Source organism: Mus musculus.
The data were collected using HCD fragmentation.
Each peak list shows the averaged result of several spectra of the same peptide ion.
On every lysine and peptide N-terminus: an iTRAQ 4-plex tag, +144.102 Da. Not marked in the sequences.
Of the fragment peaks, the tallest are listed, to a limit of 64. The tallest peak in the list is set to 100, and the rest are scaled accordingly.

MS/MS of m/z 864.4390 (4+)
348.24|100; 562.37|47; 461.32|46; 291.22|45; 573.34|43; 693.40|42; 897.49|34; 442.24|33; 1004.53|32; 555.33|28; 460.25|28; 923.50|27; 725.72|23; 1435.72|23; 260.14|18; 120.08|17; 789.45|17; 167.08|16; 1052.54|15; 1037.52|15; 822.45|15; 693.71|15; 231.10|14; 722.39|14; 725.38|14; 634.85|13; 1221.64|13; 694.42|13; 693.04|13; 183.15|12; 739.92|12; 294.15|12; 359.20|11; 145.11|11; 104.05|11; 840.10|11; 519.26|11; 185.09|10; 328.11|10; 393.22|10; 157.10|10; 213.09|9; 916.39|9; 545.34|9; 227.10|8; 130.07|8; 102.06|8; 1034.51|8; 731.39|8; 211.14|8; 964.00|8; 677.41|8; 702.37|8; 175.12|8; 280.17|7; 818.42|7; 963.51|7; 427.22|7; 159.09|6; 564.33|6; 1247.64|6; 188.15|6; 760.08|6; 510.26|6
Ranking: {"DVTLPLEAERPLVTDMT[+79.9663]PSLETEMTLGK": "probable", "DVTLPLEAERPLVTDMTPS[+79.9663]LETEMTLGK": "outside chance"}
Positional isomers that this scan does not fully resolve.
Mods: phosphorylation on T17 | Chemical formula: C141[13C]6H249N34[15N]2O52PS2 | Calculated mass: 3453.7268 Da | Explained intensity: 69% | Bond coverage: 16 of 27 | Protein match: Microtubule-associated protein 4 (Map4, P27546) | Protein positions: 431-458 | Species: Mus musculus | Order not shown by the fragments: P5-R10, P11-L12, T14-D15, M16-L20
Assigned peaks (first sequence):
- immonium E, 102.06
- immonium M, 104.05
- cleaved tag, 145.11
- internal-PS-CO, 157.10
- internal-PS-H2O, 167.08
- internal-LP-CO, 183.15
- internal-PS, 185.09
- internal-LP, 211.14
- internal-ET-H2O, 213.09
- internal-ET, 231.10
- b1, 260.14
- y1, 291.22
- y2, 348.24
- b2, 359.20
- internal-PSLE, 427.22
- b3-H2O, 442.24
- b3, 460.25
- y3, 461.32
- y4-NH3, 545.34
- b4-H2O, 555.33
- y4, 562.37
- b4, 573.34
- b10++, 634.85
- y5, 693.40
- y5 isotope, 694.42
- b12++, 739.92
- b13++, 789.45
- y6, 822.45
- b15++, 897.49
- y7, 923.50
- b17-H3PO4++, 1004.53
- y8, 1052.54